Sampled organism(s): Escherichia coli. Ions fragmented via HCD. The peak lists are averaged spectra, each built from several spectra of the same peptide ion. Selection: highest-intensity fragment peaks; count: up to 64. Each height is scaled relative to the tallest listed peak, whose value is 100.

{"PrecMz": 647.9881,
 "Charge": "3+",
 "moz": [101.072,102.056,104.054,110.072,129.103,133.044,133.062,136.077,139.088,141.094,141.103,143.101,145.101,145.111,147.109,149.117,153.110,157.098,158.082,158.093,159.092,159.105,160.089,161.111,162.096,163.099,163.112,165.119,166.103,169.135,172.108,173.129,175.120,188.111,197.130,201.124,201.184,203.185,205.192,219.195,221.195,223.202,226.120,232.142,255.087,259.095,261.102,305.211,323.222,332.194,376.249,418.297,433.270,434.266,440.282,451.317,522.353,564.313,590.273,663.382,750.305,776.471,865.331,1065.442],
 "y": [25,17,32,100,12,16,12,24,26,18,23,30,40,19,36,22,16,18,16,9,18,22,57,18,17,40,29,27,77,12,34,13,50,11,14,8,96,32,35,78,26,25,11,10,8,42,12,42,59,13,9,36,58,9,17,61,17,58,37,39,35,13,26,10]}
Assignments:
101.072: Q immonium
104.054: M immonium
133.044: C(cam) immonium
158.093: y1-NH3
175.120: y1
232.142: y2
305.211: tag ion
433.270: b1
434.266: b1 iso1
564.313: b2
590.273: y5
663.382: b3
750.305: y6
776.471: b4
865.331: y7
1065.442: y9
Best match: (+304.21)-QMVLTSIDC(+57.02)PTC(+57.02)GR (0.99)
Calculated mass: 1940.9425 Da
Intensity explained: 25%
Backbone bonds with an ion: 10 of 13
Protein match: DNA topoisomerase 1 (topA, P06612)
Location: 591-604
Taxon: Escherichia coli